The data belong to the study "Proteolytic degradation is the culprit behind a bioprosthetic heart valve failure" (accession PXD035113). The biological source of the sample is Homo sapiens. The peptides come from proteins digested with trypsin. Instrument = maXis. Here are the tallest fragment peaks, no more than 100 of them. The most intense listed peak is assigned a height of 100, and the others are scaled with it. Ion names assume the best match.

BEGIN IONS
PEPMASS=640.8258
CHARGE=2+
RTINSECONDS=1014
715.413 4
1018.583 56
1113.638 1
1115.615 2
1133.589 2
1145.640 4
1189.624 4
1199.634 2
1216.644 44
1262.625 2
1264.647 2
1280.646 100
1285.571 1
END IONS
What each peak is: 715.413 y7; 1018.583 y9; 1115.615 y10-H2O; 1133.589 y10; 1280.646 prec
Candidate sequences:
1. M(ox)N(deam)FRPGVLSSR | toss-up